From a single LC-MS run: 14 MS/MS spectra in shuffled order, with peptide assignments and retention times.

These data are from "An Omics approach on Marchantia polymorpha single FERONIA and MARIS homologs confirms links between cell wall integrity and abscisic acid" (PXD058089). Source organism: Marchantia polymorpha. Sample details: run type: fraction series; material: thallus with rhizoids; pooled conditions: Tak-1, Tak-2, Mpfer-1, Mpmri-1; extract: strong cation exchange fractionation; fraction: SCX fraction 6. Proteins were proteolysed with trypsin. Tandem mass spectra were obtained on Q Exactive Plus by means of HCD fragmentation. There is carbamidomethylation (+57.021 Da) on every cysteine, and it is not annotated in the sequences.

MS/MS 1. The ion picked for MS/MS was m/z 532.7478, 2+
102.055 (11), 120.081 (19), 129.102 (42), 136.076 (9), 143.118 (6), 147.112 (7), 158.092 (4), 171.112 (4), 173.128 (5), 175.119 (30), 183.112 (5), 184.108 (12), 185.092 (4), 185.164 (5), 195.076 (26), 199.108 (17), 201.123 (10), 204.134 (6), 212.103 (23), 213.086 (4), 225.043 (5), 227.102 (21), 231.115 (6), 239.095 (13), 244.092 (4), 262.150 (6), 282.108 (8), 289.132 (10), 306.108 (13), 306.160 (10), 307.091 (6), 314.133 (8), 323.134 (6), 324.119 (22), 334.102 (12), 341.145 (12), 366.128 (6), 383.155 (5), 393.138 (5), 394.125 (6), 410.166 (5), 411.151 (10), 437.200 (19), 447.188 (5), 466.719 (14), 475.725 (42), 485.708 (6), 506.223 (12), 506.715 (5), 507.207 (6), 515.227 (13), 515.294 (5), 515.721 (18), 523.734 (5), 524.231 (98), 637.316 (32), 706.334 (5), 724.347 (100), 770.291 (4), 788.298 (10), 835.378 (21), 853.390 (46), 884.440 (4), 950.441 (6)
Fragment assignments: 102.06 is imm. E, 158.09 is y1-NH3, 173.13 is int(SI-CO), 175.12 is y1, 183.11 is int(SI-H2O), 184.11 is a2, 195.08 is b2-NH3, 199.11 is int(PE-CO), 201.12 is int(SI), 212.10 is b2, 227.10 is int(PE), 289.13 is y2-NH3, 306.16 is y2, 314.13 is int(PES), 323.13 is b3-H2O, 324.12 is b3-NH3, 341.15 is b3, 410.17 is b4-H2O, 411.15 is b4-NH3, 437.20 is y3, 466.72 is y8-H2O 2+, 475.73 is y8 2+, 506.22 is y4-H2O, 507.21 is y4-NH3, 524.23 is y4, 637.32 is y5, 706.33 is y6-H2O, 724.35 is y6, 835.38 is y7-H2O, 853.39 is y7, 950.44 is y8
First choice: NPESISMMR (0.99)
Elution time: 45.4 minutes

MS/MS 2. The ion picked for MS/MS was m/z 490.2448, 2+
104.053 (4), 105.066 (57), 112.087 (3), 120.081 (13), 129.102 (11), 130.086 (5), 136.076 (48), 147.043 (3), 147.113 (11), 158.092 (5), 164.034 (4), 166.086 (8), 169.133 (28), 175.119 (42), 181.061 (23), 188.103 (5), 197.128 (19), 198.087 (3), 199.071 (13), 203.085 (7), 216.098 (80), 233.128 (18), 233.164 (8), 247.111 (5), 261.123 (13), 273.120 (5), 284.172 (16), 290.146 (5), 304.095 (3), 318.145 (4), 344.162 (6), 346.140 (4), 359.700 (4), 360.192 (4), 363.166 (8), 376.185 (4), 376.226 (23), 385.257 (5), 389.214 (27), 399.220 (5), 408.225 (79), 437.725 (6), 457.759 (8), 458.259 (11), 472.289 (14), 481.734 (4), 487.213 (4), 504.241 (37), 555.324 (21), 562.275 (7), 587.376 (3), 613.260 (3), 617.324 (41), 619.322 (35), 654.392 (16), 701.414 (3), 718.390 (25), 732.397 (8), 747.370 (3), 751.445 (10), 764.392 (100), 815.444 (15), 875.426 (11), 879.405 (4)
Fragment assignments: 112.09 is imm. R-NH3, 120.08 is imm. F, 158.09 is y1-NH3, 175.12 is y1, 188.10 is a2, 198.09 is b2-H2O, 199.07 is b2-NH3, 216.10 is b2, 273.12 is y2-NH3, 290.15 is y2, 346.14 is b3-NH3, 363.17 is b3, 376.19 is int(FID), 389.21 is y3, 437.73 is y7-H2O 2+, 481.73 is parent-NH3 2+, 487.21 is y4-NH3, 504.24 is y4, 617.32 is y5, 747.37 is y6-NH3, 764.39 is y6, 875.43 is y7-NH3
First choice: SQFIDVDR (0.99)
Elution time: 49.0 minutes

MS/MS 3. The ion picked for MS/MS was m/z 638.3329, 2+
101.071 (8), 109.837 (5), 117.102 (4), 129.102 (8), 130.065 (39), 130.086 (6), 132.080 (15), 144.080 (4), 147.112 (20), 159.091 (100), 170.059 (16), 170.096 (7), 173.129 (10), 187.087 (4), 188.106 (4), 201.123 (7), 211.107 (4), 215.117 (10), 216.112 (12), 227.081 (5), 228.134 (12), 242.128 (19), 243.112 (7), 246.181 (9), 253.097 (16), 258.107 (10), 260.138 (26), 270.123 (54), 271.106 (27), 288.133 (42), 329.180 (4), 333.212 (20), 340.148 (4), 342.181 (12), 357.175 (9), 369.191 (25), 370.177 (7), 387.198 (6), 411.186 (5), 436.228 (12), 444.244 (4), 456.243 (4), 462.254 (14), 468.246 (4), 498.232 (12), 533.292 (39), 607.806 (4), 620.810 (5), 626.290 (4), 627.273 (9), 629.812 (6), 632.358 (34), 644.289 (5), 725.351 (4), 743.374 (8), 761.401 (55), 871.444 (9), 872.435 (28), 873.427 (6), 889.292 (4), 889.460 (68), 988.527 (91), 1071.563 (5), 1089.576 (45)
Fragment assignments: 101.07 is imm. Q, 129.10 is y1-H2O, 130.09 is y1-NH3, 147.11 is y1, 159.09 is imm. W, 173.13 is int(TV-CO), 201.12 is int(TV), 228.13 is int(VQ), 246.18 is y2, 258.11 is int(QE), 260.14 is a2, 270.12 is b2-H2O, 288.13 is b2, 329.18 is int(TVQ), 333.21 is y3, 357.18 is int(VQE), 369.19 is b3-H2O, 387.20 is b3, 436.23 is y8-H2O 2+, 444.24 is y4-H2O, 456.24 is int(VQEV), 462.25 is y4, 498.23 is b4-NH3, 533.29 is y5, 626.29 is b5-H2O, 627.27 is b5-NH3, 629.81 is parent-NH3 2+, 632.36 is y6, 743.37 is b6, 761.40 is y7, 871.44 is y8-H2O, 872.44 is y8-NH3, 889.46 is y8, 988.53 is y9, 1071.56 is y10-H2O, 1089.58 is y10
First choice: WTVQEVAESVK (0.99)
Elution time: 78.3 minutes

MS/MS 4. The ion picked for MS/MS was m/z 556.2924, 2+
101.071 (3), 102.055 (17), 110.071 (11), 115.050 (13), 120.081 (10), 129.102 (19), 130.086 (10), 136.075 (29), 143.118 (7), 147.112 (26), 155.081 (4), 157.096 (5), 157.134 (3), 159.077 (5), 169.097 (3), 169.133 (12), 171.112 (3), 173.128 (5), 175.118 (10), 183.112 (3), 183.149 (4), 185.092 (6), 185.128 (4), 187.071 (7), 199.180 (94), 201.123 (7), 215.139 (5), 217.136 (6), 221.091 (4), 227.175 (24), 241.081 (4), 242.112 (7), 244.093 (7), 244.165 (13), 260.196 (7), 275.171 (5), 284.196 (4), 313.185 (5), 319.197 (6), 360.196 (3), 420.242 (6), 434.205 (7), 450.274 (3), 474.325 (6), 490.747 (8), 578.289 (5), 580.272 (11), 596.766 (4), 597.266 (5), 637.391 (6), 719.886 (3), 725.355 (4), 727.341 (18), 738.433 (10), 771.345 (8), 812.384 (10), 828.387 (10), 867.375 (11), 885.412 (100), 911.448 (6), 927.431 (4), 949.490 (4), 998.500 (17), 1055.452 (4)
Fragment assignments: 120.08 is imm. F, 129.10 is y1-H2O, 130.09 is y1-NH3, 143.12 is int(LG-CO), 147.11 is y1, 159.08 is int(GT), 171.11 is int(LG), 199.18 is a2, 201.12 is y2-NH3, 227.18 is b2, 284.20 is b3, 319.20 is y3, 420.24 is y4, 434.21 is y8-H2O 2+, 490.75 is y9-H2O 2+, 580.27 is y5, 727.34 is y6, 828.39 is y7, 885.41 is y8, 998.50 is y9
First choice: LLGTFCTTAK (0.99)
Elution time: 54.6 minutes

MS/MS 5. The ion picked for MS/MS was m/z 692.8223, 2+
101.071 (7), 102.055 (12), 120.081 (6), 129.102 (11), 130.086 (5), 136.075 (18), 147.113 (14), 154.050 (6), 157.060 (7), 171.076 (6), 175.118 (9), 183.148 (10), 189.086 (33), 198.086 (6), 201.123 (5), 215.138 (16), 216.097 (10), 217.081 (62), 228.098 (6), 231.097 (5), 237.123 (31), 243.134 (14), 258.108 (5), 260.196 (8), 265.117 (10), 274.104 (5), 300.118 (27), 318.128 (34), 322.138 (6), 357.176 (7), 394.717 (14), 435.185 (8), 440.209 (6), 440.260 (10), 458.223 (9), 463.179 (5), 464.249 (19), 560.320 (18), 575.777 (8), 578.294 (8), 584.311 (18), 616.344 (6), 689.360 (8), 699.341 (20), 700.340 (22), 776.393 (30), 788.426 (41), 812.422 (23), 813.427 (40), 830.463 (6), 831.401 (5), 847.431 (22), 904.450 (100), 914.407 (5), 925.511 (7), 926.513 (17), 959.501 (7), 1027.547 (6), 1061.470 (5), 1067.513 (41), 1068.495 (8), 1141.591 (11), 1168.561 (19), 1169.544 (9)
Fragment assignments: 102.06 is imm. E, 129.10 is y1-H2O, 130.09 is y1-NH3, 136.08 is imm. Y, 147.11 is y1, 189.09 is a2, 198.09 is int(GAS-H2O), 216.10 is int(GAS), 217.08 is b2, 231.10 is int(ET), 237.12 is int(TY-CO), 260.20 is y2, 265.12 is int(TY), 274.10 is int(SEG), 300.12 is b3-H2O, 318.13 is b3, 322.14 is int(TYG), 463.18 is b4-H2O, 560.32 is y5, 575.78 is y11-H2O 2+, 689.36 is y6, 776.39 is y7, 847.43 is y8, 904.45 is y9, 1067.51 is y10, 1168.56 is y11
First choice: SETYGASEGGWLK (0.99)
Likely co-fragmented peptide: LENTLLDGSPAPR, 2+, precursor 691.87. Ions: 175.12 is y1, 243.13 is b2, 357.18 is b3, 440.26 is y4, 458.22 is b4, 584.31 is y6, 699.34 is y7, 812.42 is y8, 925.51 is y9
Elution time: 62.1 minutes

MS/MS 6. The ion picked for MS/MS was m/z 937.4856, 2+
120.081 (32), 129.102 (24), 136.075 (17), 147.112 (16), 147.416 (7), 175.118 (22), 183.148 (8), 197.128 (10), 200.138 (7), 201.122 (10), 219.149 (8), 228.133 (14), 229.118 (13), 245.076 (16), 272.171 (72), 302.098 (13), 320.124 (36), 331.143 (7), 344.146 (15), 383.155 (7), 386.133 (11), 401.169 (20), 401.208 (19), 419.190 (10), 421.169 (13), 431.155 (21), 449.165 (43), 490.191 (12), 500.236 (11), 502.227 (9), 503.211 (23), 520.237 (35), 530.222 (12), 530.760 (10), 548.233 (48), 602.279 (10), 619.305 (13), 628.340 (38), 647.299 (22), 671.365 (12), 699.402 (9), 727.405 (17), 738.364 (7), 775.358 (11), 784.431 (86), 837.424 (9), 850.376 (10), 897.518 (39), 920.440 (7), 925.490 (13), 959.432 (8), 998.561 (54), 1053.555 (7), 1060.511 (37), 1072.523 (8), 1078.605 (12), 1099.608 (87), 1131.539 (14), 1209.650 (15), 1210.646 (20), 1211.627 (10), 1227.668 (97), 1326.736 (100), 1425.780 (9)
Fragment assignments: 120.08 is imm. F, 175.12 is y1, 200.14 is int(VQ-CO), 201.12 is int(EV-CO), 228.13 is int(VQ), 229.12 is int(EV), 245.08 is int(DE), 272.17 is y2, 302.10 is int(GDE), 320.12 is b3, 344.15 is int(DEV), 401.21 is y3, 421.17 is a4, 431.16 is b4-H2O, 449.17 is b4, 520.24 is a5, 530.22 is b5-H2O, 548.23 is b5, 619.31 is a6, 628.34 is y5, 647.30 is b6, 727.41 is y6, 775.36 is b7, 784.43 is y7, 897.52 is y8, 959.43 is b9-H2O, 998.56 is y9, 1072.52 is b10-H2O, 1099.61 is y10, 1209.65 is y11-H2O, 1210.65 is y11-NH3, 1227.67 is y11, 1326.74 is y12
First choice: FGDEVVQTTIGVNIEPR (0.99)
Elution time: 82.6 minutes

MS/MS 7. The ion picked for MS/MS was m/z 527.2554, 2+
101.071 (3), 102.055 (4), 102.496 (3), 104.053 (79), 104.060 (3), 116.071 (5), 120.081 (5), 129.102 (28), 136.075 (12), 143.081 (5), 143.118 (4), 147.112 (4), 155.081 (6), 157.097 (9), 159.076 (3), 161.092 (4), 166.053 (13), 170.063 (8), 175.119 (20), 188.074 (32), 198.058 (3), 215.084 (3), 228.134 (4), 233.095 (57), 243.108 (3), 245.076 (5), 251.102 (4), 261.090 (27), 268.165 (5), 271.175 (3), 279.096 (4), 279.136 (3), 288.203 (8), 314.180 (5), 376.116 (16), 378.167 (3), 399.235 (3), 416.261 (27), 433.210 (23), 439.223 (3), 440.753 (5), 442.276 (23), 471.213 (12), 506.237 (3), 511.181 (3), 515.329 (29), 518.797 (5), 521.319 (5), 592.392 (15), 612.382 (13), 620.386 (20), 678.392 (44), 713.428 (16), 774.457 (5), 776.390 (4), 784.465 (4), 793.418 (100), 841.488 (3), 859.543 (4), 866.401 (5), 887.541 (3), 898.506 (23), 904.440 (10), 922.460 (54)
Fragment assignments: 101.07 is imm. Q, 102.06 is imm. E, 104.05 is imm. M, 136.08 is imm. Y, 175.12 is y1, 228.13 is int(VQ), 233.10 is a2, 245.08 is int(ED), 251.10 is int(DY-CO), 261.09 is b2, 271.18 is y2-NH3, 279.10 is int(DY), 288.20 is y2, 376.12 is b3, 378.17 is int(DYV), 399.24 is y3-NH3, 416.26 is y3, 515.33 is y4, 678.39 is y5, 776.39 is y6-NH3, 793.42 is y6, 922.46 is y7
First choice: MEDYVQLR (0.99)
Likely co-fragmented peptide: GVGGATGLPIGR, 2+, precursor 527.80. Ions: 157.10 is b2, 442.28 is y4, 612.38 is y6, 713.43 is y7, 784.47 is y8, 841.49 is y9, 898.51 is y10
Elution time: 56.2 minutes

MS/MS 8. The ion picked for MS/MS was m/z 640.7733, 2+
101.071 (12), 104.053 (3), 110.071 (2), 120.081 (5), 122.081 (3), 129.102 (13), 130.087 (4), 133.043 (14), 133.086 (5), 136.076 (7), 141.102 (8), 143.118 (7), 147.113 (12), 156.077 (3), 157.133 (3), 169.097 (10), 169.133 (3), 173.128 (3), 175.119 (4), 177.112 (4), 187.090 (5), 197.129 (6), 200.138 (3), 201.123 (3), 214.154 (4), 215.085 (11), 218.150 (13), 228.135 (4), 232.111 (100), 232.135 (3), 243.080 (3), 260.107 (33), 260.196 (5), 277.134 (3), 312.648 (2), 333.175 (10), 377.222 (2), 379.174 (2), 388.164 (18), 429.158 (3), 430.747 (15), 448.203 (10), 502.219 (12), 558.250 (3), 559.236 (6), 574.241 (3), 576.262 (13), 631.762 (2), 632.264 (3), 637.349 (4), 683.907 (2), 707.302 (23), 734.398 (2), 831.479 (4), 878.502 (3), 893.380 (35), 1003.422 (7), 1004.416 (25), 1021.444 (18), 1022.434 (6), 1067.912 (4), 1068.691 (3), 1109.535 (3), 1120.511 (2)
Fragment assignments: 101.07 is imm. Q, 104.05 is imm. M, 129.10 is y1-H2O, 130.09 is y1-NH3, 133.04 is a1, 147.11 is y1, 200.14 is y2-H2O, 201.12 is y2-NH3, 218.15 is y2, 228.14 is int(VQ), 232.11 is a2, 260.11 is b2, 333.18 is y3, 388.16 is b3, 448.20 is y4, 502.22 is y8-H2O 2+, 558.25 is y5-H2O, 559.24 is y5-NH3, 574.24 is b4, 576.26 is y5, 631.76 is parent-H2O 2+, 632.26 is parent-NH3 2+, 707.30 is y6, 893.38 is y7, 1003.42 is y8-H2O, 1004.42 is y8-NH3, 1021.44 is y8, 1120.51 is y9
First choice: CVQWMQDDAK (0.99)
Elution time: 48.2 minutes

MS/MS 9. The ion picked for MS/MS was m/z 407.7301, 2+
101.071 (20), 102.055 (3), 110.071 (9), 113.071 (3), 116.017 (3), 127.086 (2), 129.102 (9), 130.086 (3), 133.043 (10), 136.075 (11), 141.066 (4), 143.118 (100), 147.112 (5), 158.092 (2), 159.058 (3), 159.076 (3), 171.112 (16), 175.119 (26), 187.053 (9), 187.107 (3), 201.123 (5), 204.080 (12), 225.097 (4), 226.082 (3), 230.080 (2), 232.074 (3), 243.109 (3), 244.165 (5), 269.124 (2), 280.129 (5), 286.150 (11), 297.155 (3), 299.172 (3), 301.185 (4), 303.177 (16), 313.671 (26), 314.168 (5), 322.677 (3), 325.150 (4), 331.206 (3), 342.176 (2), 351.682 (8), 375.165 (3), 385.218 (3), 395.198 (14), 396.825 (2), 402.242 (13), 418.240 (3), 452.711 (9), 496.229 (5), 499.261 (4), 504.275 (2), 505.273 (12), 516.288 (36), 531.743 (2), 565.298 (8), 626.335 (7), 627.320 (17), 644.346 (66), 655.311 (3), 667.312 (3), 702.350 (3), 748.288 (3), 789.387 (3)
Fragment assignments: 101.07 is imm. Q, 143.12 is a2, 158.09 is y1-NH3, 171.11 is b2, 175.12 is y1, 243.11 is int(QN), 286.15 is y2-NH3, 299.17 is b3, 303.18 is y2, 322.68 is y5 2+, 342.18 is int(QNV), 385.22 is y3-NH3, 402.24 is y3, 499.26 is y4-NH3, 516.29 is y4, 627.32 is y5-NH3, 644.35 is y5
First choice: GIQNVQR (0.99)
Elution time: 15.2 minutes

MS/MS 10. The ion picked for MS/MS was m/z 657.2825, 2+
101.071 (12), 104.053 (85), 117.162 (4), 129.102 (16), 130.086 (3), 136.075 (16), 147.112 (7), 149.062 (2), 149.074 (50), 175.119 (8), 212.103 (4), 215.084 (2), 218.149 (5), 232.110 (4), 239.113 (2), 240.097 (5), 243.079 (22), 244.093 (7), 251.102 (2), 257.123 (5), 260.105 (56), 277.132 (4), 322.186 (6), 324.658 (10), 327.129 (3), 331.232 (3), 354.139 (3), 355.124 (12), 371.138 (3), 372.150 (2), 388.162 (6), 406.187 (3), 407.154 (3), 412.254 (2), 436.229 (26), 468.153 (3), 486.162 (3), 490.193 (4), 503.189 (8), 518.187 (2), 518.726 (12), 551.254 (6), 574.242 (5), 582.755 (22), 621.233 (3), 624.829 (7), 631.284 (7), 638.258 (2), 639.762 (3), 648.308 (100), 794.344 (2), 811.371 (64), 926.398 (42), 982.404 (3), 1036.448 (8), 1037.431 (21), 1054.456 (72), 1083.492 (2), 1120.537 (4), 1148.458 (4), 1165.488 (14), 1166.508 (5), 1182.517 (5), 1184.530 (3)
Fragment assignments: 101.07 is imm. Q, 104.05 is imm. M, 136.08 is imm. Y, 175.12 is y1, 232.11 is a2, 243.08 is b2-NH3, 244.09 is int(QD), 257.12 is int(QQ), 260.11 is b2, 322.19 is y2, 324.66 is y5 2+, 327.13 is int(PDN), 371.14 is b3-NH3, 372.15 is int(QQD), 388.16 is b3, 406.19 is y6 2+, 407.15 is int(QDY), 436.23 is y3, 486.16 is b4-NH3, 490.19 is int(YPDN), 503.19 is b4, 518.73 is y8-H2O 2+, 551.25 is y4, 582.76 is y9-H2O 2+, 631.28 is y5-NH3, 648.31 is y5, 794.34 is y6-NH3, 811.37 is y6, 926.40 is y7, 1036.45 is y8-H2O, 1037.43 is y8-NH3, 1054.46 is y8, 1165.49 is y9-NH3, 1182.52 is y9
First choice: MQQDYPDNFR (0.99)
Elution time: 47.7 minutes

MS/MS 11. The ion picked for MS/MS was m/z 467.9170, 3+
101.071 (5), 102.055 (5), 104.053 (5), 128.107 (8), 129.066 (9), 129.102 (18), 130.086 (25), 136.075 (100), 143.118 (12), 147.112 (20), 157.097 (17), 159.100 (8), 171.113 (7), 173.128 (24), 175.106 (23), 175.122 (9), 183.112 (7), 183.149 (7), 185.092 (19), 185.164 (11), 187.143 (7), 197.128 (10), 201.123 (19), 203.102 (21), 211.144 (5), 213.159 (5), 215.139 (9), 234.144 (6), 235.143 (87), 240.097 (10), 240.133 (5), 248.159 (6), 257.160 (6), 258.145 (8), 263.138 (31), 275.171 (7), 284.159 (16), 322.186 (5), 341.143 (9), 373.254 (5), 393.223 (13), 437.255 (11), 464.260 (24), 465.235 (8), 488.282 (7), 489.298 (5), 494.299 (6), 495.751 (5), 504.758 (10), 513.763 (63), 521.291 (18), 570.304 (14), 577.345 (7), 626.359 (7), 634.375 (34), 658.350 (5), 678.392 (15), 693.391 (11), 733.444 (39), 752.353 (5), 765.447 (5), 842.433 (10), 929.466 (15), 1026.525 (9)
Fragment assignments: 101.07 is imm. Q, 129.10 is y1-H2O, 130.09 is y1-NH3, 136.08 is imm. Y, 147.11 is y1, 157.10 is int(PS-CO), 183.15 is int(LP-CO), 185.09 is int(PS), 185.16 is int(VL-CO), 187.14 is int(TI-CO), 197.13 is int(TI-H2O), 211.14 is int(LP), 213.16 is int(VL), 215.14 is int(TI), 235.14 is a2, 257.16 is y2-H2O, 258.15 is y2-NH3, 263.14 is b2, 275.17 is y2, 465.24 is y8 2+, 489.30 is y4, 504.76 is y9-H2O 2+, 513.76 is y9 2+, 570.30 is y10 2+, 626.36 is y5, 842.43 is y7, 929.47 is y8, 1026.53 is y9
First choice: YVLPSTDHTIQK (0.99)
Elution time: 47.4 minutes

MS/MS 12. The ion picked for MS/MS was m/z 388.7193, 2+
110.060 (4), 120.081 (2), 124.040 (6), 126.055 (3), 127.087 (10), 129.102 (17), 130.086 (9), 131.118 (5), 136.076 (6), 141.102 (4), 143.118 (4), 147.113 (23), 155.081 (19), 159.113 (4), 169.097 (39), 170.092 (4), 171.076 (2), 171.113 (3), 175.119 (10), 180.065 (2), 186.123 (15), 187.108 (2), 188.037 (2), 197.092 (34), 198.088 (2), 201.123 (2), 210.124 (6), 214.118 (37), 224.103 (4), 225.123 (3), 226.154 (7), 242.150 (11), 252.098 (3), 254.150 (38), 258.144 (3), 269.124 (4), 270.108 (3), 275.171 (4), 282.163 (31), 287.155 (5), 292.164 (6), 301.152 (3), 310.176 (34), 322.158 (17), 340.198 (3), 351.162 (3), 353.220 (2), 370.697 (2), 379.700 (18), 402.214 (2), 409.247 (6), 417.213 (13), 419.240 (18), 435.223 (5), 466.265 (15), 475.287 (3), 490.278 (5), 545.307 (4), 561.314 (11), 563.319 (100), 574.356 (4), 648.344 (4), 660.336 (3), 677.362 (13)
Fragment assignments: 127.09 is int(PG-CO), 129.10 is y1-H2O, 130.09 is y1-NH3, 136.08 is imm. Y, 147.11 is y1, 155.08 is int(PG), 186.12 is a2, 197.09 is b2-NH3, 214.12 is b2, 225.12 is y4-NH3 2+, 254.15 is int(PGV), 269.12 is int(NPG), 282.16 is y5 2+, 292.16 is y2-H2O, 310.18 is y2, 351.16 is b4-NH3, 409.25 is y3, 417.21 is int(PGVY), 466.27 is y4, 563.32 is y5, 660.34 is y6-NH3, 677.36 is y6
First choice: VNPGVYK (0.99)
Elution time: 21.3 minutes

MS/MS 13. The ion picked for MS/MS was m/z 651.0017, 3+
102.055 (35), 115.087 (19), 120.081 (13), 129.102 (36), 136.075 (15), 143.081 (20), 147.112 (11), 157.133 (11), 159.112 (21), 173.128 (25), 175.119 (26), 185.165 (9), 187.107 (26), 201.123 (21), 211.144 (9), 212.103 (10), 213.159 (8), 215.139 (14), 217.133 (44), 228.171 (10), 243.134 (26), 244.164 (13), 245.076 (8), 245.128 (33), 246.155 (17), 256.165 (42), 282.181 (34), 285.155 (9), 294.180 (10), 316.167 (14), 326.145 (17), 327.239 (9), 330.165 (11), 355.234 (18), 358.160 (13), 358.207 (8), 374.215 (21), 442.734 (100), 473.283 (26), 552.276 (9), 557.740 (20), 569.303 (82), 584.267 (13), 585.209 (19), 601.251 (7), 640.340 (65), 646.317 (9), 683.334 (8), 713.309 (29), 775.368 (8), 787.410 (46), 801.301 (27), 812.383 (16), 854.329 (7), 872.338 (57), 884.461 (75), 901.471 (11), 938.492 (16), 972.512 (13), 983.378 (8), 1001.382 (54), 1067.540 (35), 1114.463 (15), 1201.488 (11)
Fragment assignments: 102.06 is imm. E, 115.09 is a2, 120.08 is imm. F, 129.10 is y1-H2O, 143.08 is b2, 147.11 is y1, 185.17 is int(IV-CO), 212.10 is int(PN), 213.16 is int(IV), 217.13 is int(PF-CO), 228.17 is a3, 244.16 is y2, 245.08 is int(DE), 245.13 is int(PF), 256.17 is b3, 282.18 is b6-NH3 2+, 285.16 is y5 2+, 316.17 is int(PFA), 326.15 is int(PNN), 327.24 is a4, 355.23 is b4, 358.21 is y3, 442.73 is y8 2+, 552.28 is y5-NH3, 569.30 is y5, 640.34 is y6, 683.33 is b13-NH3 2+, 787.41 is y7, 884.46 is y8, 938.49 is b9, 1067.54 is b10
First choice: AAIVKPNDEEPFAPNNPK (0.99)
Elution time: 54.0 minutes

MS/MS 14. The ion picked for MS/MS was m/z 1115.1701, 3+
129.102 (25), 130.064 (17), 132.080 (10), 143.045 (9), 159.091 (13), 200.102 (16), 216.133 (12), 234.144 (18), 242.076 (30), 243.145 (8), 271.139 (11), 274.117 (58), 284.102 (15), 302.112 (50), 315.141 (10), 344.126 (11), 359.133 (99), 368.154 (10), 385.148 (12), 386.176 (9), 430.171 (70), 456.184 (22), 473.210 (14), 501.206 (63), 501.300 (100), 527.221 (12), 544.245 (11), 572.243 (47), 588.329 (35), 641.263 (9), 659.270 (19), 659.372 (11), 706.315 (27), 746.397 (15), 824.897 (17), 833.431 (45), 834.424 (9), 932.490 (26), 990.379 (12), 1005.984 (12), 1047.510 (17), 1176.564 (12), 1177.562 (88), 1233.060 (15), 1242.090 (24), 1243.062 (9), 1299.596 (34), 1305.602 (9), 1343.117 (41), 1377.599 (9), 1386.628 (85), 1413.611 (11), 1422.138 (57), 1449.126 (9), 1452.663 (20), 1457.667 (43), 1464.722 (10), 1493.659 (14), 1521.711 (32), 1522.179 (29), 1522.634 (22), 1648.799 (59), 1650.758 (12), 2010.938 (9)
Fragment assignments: 129.10 is y1-H2O, 159.09 is imm. W, 200.10 is int(GAA), 216.13 is y2-H2O, 234.14 is y2, 271.14 is int(GAAA), 274.12 is a2, 284.10 is b2-H2O, 302.11 is b2, 315.14 is int(WGA), 344.13 is int(PMD), 359.13 is b3, 430.17 is b4, 473.21 is a5, 501.21 is b5, 501.30 is y5, 544.25 is a6, 572.24 is b6, 588.33 is y6, 641.26 is b7-H2O, 659.27 is b7, 659.37 is y7, 706.32 is int(PMDFSK), 746.40 is y8, 824.90 is y16 2+, 833.43 is y9, 932.49 is y10, 990.38 is b10, 1005.98 is y19 2+, 1047.51 is y11, 1176.56 is y12, 1177.56 is y22 2+, 1233.06 is y23-H2O 2+, 1242.09 is y23 2+, 1299.60 is y24 2+, 1305.60 is y13, 1343.12 is y25 2+, 1377.60 is y26-H2O 2+, 1386.63 is y26 2+, 1413.61 is b27-NH3 2+, 1422.14 is y27 2+, 1449.13 is y28-NH3 2+, 1452.66 is y14, 1457.67 is y28 2+, 1521.71 is y30 2+, 1648.80 is y16
First choice: DWGAAASSDEPMDFSKPVFEEDVSSASPGLSK (0.99)
Elution time: 86.3 minutes